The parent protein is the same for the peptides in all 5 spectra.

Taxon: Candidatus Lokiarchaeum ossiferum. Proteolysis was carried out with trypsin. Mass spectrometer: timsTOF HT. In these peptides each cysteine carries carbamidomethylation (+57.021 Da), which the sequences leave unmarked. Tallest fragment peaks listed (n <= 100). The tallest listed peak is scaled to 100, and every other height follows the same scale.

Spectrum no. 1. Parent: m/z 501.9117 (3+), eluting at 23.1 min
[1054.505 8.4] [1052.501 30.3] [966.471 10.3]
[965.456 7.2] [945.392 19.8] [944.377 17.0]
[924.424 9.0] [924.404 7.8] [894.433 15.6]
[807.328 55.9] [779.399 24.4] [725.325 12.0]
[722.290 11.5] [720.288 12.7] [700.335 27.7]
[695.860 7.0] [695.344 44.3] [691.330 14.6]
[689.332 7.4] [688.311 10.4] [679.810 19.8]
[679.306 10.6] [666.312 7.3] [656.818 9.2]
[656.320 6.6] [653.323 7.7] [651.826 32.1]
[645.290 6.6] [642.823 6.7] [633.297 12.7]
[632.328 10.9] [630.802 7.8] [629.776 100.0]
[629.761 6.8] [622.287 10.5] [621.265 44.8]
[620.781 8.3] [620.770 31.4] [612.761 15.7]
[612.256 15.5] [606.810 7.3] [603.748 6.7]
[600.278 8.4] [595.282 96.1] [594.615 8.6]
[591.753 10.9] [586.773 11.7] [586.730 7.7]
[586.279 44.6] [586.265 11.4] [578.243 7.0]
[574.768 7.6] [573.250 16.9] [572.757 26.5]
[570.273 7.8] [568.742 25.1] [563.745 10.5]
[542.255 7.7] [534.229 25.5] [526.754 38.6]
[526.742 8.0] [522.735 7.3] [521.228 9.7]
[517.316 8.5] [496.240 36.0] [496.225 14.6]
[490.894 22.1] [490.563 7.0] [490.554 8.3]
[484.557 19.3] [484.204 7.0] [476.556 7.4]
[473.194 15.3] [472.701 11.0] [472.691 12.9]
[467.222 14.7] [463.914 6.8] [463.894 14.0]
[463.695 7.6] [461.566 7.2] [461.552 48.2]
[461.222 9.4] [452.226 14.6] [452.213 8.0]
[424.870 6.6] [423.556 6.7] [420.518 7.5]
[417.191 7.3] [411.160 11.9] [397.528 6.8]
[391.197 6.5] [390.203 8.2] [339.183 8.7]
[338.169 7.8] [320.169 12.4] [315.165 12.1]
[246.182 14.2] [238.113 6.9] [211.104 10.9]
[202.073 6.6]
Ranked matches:
1. NSLHSADFDRDVK [99%]
Peaks accounted for: 629.78 (b11(2+)); 595.28 (y10(2+)); 621.27 (b11-NH3(2+)); 586.28 (y10-H2O(2+)); 695.34 (y12(2+)); 526.75 (y9(2+)); 496.24 (prec-NH3(3+)); 651.83 (y11(2+)); 620.77 (b11-H2O(2+)); 1052.50 (y9); 534.23 (internal DFDR); 779.40 (y6); 894.43 (y7); 452.23 (b4); 246.18 (y2); 463.89 (y12(3+)); 315.17 (b3); 725.33 (b7); 411.16 (internal HSAD); 586.77 (y10-NH3(2+)); 632.33 (y5); 679.31 (b12(2+)); 563.75 (b10-NH3(2+)); 517.32 (y4); 390.20 (y6(2+)); 965.46 (y8); 642.82 (y11-H2O(2+))

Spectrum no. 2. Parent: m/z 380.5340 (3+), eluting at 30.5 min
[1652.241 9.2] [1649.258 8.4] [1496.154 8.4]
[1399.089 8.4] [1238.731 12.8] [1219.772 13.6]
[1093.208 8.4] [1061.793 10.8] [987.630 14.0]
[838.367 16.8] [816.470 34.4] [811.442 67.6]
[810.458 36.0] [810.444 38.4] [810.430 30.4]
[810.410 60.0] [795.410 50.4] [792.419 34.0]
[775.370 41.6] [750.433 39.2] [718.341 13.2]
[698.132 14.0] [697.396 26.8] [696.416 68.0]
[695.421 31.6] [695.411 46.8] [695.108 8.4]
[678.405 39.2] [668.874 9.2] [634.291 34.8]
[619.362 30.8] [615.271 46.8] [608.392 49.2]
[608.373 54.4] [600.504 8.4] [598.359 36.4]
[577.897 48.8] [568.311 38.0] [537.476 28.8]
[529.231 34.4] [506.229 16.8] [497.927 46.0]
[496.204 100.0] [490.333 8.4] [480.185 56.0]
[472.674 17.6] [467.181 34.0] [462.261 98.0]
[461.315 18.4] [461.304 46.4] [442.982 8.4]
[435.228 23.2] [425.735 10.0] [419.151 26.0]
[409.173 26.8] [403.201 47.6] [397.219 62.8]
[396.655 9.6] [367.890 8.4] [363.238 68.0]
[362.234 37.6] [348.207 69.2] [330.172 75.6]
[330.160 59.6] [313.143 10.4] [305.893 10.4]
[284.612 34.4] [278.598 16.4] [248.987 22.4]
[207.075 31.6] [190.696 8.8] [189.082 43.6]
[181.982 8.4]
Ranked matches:
1. SELDSFVSKK [99%]
Peaks accounted for: 462.26 (y8(2+)); 348.21 (y6(2+)); 330.16 (b3); 608.37 (y5); 695.41 (y6); 461.30 (y4); 189.08 (a2); 362.23 (y3); 792.42 (y7-H2O); 810.43 (y7)

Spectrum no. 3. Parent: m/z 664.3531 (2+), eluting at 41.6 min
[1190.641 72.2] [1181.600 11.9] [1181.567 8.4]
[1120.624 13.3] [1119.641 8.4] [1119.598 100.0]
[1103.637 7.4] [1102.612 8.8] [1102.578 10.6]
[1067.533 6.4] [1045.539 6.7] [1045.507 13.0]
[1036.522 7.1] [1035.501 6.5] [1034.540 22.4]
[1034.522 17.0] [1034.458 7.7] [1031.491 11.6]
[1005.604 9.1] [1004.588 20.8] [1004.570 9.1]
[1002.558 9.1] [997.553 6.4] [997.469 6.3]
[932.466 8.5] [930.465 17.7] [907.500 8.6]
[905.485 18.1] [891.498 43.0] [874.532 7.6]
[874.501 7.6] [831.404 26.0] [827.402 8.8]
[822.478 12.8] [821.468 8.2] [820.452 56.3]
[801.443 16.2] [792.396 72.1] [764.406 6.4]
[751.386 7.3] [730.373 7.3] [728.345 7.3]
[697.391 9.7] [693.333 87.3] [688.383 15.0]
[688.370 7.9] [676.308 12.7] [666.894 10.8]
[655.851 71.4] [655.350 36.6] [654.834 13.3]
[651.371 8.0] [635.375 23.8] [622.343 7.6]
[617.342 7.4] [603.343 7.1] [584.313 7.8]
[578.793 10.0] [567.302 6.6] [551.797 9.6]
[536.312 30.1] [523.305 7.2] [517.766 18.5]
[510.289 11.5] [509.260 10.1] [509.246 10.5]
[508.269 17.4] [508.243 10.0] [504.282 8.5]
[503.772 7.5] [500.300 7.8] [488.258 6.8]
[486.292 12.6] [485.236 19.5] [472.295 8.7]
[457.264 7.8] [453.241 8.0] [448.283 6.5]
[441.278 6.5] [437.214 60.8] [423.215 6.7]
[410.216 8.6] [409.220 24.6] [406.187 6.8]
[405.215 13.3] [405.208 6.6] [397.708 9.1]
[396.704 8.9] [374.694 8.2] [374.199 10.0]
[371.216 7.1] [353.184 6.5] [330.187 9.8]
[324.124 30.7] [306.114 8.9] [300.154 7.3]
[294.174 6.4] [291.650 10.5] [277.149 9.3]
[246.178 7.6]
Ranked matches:
1. HADLAGQVLEFK [99%]
Peaks accounted for: 1119.60 (y10); 693.33 (b7); 1190.64 (y11); 792.40 (b8); 655.85 (prec-NH3(2+)); 437.21 (b4); 820.45 (y7); 891.50 (y8); 655.35 (prec-H2O(2+)); 324.12 (b3); 536.31 (y4); 409.22 (a4); 635.38 (y5); 517.77 (b10(2+)); 905.49 (b9); 1034.52 (b10); 405.22 (y3-H2O); 676.31 (b7-NH3); 1181.60 (b11); 1102.58 (y10-NH3); 509.26 (b10-NH3(2+)); 508.24 (b5); 551.80 (y10-NH3(2+)); 1004.57 (y9); 306.11 (b3-H2O); 396.70 (b8(2+)); 453.24 (b9(2+)); 300.15 (internal ADL); 423.22 (y3); 764.41 (a8)

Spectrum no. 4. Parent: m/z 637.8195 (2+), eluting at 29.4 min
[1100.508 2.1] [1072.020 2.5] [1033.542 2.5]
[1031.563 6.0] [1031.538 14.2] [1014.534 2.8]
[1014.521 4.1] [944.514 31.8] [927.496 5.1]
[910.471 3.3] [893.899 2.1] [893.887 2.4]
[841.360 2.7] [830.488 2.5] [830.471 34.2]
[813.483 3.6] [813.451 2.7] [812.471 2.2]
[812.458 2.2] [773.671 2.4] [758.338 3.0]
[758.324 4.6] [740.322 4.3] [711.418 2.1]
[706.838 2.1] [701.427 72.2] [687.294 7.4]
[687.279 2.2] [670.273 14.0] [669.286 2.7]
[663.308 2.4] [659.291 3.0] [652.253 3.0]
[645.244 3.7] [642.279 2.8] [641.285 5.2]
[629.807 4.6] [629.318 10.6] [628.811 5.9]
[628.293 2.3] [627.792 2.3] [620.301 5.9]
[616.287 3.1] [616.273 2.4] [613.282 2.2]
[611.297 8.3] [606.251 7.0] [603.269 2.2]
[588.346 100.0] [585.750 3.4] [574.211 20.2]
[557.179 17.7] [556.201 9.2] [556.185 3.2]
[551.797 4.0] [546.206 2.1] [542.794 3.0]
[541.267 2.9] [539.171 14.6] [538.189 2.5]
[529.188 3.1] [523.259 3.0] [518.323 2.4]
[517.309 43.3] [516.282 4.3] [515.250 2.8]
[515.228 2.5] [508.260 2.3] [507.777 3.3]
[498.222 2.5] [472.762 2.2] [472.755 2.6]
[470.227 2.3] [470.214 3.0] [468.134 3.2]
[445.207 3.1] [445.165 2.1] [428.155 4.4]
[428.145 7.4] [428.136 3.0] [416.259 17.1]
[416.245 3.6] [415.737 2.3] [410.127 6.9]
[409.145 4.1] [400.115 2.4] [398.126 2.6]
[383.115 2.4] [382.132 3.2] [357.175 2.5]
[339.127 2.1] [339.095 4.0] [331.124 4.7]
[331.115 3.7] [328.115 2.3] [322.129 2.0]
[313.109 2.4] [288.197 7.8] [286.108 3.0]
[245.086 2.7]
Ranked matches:
1. GDASNEIATQIR [99%]
Peaks accounted for: 588.35 (y5); 701.43 (y6); 517.31 (y4); 830.47 (y7); 944.51 (y8); 574.21 (b6); 557.18 (b6-NH3); 416.26 (y3); 1031.54 (y9); 670.27 (b7-NH3); 556.20 (b6-H2O); 288.20 (y2); 687.29 (b7); 428.15 (b5-NH3); 628.81 (prec-H2O(2+)); 927.50 (y8-NH3); 331.12 (b4); 516.28 (y9(2+)); 740.32 (b8-H2O); 1014.52 (y9-NH3); 551.80 (y10(2+)); 542.79 (y10-H2O(2+)); 758.34 (b8); 813.45 (y7-NH3); 841.36 (b9-H2O); 669.29 (b7-H2O); 357.18 (internal NEI); 313.11 (b4-H2O); 415.74 (y7(2+)); 472.76 (y8(2+)); 812.46 (y7-H2O); 445.17 (b5); 1100.51 (b11)

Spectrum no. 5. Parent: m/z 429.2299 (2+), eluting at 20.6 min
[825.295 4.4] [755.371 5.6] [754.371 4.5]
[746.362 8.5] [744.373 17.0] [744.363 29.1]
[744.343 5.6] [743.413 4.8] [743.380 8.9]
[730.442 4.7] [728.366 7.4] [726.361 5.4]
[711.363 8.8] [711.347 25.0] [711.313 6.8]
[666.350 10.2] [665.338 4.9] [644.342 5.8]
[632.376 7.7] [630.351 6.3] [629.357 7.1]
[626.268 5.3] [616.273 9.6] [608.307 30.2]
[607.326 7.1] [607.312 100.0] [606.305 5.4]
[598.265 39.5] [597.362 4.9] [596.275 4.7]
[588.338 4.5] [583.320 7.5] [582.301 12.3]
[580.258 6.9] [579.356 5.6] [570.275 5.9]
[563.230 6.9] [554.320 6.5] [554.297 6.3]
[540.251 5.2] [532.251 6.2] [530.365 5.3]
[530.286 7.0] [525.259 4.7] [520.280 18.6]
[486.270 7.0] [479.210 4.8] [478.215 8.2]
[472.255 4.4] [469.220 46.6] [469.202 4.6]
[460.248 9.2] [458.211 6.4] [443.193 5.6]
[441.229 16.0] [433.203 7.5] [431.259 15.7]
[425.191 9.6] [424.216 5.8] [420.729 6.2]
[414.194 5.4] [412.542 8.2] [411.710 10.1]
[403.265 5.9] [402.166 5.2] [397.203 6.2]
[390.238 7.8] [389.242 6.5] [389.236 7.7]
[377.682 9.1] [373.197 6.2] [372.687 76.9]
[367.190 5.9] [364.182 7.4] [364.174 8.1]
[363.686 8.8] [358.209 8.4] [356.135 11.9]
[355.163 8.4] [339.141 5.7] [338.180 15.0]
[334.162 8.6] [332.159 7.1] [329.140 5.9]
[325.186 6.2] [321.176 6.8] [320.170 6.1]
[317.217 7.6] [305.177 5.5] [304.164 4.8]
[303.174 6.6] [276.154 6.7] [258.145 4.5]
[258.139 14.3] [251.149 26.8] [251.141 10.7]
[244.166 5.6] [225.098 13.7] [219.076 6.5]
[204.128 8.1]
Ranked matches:
1. LHSMLEK [99%]
Peaks accounted for: 607.31 (y5); 372.69 (y6(2+)); 469.22 (b4); 251.15 (b2); 711.35 (b6); 520.28 (y4); 744.37 (y6); 441.23 (a4); 338.18 (b3); 582.30 (b5); 356.14 (internal HSM); 363.69 (y6-H2O(2+)); 364.17 (y6-NH3(2+)); 276.15 (y2); 389.24 (y3); 320.17 (b3-H2O); 726.36 (y6-H2O); 304.16 (y5(2+)); 258.15 (y2-H2O)

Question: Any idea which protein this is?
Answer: Transcription regulator TrmB N-terminal domain-containing protein (NEF87_001274, A0ABY6HQY6).

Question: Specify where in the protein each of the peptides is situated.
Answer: HADLAGQVLEFK (446-457), SELDSFVSKK (541-550), GDASNEIATQIR (659-670), NSLHSADFDRDVK (683-695), LHSMLEK (833-839).

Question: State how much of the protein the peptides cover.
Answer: The peptides cover 54 of the 1050 residues, i.e. 5%.